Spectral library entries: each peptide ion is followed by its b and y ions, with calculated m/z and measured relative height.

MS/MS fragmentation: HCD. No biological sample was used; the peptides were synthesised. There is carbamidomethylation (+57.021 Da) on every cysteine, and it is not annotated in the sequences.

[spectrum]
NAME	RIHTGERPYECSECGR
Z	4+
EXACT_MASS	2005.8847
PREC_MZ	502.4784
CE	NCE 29
n          Peak m/z   intensity  Annotation
1          175.119    10         y1+
2          196.589    4          y3++
3          204.129    24         b3++
4          232.140    19         y2+
5          254.653    14         b4++
6          270.192    14         b2+
7          304.626    5          y5++
8          370.865    5          b9+++
9          384.642    12         y6++
10         392.171    100        y3+
11         407.251    53         b3+
12         413.879    44         b10+++
13         425.736    5          b7++
14         467.223    29         b11+++
15         496.233    29         b12+++
16         521.214    73         y4+
17         534.221    6          y13+++
18         539.248    7          b13+++
19         555.794    16         b9++
20         579.907    4          y14+++
21         608.246    85         y5+
22         620.315    93         b10++
23         657.272    6          y10++
24         700.330    28         b11++
25         721.793    20         y11++
26         743.846    20         b12++
27         750.304    75         y12++
28         768.276    27         y6+
29         800.828    63         y13++
30         808.368    15         b13++
31         1157.435   3          y9+

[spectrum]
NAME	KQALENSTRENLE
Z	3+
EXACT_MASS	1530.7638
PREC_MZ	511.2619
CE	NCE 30
n          Peak m/z   intensity  Annotation
1          148.060    59         y1+
2          257.161    2          b2+
3          261.145    8          y2+
4          285.666    1          b5++
5          328.198    4          b3+
6          342.687    1          b6++
7          375.187    1          y3+
8          381.193    1          y6++
9          386.203    2          b7++
10         424.709    1          y7++
11         441.282    8          b4+
12         481.731    1          y8++
13         514.778    3          b9++
14         570.325    9          b5+
15         579.299    7          b10++
16         636.321    100        b11++
17         660.331    3          y5+
18         684.367    15         b6+
19         692.863    37         b12++
20         761.379    5          y6+
21         771.400    1          b7+
22         848.411    3          y7+
23         962.454    1          y8+
24         1271.634   1          b11+

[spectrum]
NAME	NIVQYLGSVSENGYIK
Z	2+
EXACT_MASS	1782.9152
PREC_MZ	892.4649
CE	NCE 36
n          Peak m/z   intensity  Annotation
1          147.113    8          y1+
2          228.134    100        b2+
3          260.197    10         y2+
4          327.203    27         b3+
5          423.260    6          y3+
6          455.261    6          b4+
7          480.282    13         y4+
8          594.325    15         y5+
9          618.325    5          b5+
10         723.367    6          y6+
11         810.399    19         y7+
12         909.468    5          y8+
13         996.500    6          y9+
14         1053.521   23         y10+
15         1166.605   10         y11+
16         1329.668   8          y12+
17         1457.727   1          y13+
18         1556.796   1          y14+

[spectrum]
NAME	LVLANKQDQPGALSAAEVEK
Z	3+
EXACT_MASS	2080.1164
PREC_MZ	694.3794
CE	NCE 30
n          Peak m/z   intensity  Annotation
1          147.113    43         y1+
2          213.160    100        b2+
3          276.155    17         y2+
4          326.244    17         b3+
5          375.224    9          y3+
6          459.251    6          y9++
7          504.266    10         y4+
8          536.288    68         y11++
9          575.304    22         y5+
10         646.341    27         y6+
11         733.373    71         y7+
12         785.907    13         y15++
13         842.929    19         y16++
14         846.457    35         y8+
15         878.447    36         y17++
16         917.494    19         y9+
17         934.989    51         y18++
18         974.515    27         y10+
19         984.523    19         y19++
20         1010.563   21         b9+
21         1071.568   51         y11+